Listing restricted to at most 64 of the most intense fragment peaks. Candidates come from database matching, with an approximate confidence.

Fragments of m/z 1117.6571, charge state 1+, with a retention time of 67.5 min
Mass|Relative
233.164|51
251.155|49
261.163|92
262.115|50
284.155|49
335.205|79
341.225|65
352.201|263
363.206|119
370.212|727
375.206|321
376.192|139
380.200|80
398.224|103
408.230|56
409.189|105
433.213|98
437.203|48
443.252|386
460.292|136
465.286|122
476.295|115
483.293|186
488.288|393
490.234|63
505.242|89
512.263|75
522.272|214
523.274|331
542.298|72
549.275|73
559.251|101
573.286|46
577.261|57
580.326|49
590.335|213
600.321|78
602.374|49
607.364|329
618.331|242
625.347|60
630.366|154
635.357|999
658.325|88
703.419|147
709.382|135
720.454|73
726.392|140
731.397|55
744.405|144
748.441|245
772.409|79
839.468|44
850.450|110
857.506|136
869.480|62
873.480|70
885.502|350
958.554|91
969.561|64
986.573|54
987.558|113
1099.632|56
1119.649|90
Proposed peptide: FLINFIHTL (99%)
Mods: none
Elemental formula: C56H84N12O12
Theoretical neutral mass: 1116.6332 Da
Error: +14.9 ppm
Bond coverage: 6 of 8
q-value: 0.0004
Taxon: Homo sapiens
Precursor neutral mass: 1116.650 Da
Order taken from the database: F1-L2, T8-L9
Peak annotations:
* 635.357 = b5
* 370.212 = y3
* 488.288 = b4
* 885.502 = b7
* 607.364 = a5
* 375.206 = int INF
* 352.201 = y3-18
* 748.441 = b6
* 618.331 = b5-17
* 483.293 = y4
* 630.366 = y5
* 744.405 = y6
* 726.392 = y6-18
* 460.292 = a4
* 857.506 = y7
* 465.286 = y4-18
* 398.224 = int FIH
* 261.163 = b2
* 512.263 = int NFIH
* 720.454 = a6
* 341.225 = int LIN
* 1099.632 = parent-18
* 233.164 = a2
* 262.115 = int NF
* 251.155 = int IH
* 839.468 = y7-18

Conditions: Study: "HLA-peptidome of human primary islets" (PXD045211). Source organism: Homo sapiens. The peptides were measured without protease digestion. The experiment used timsTOF SCP as its mass spectrometer.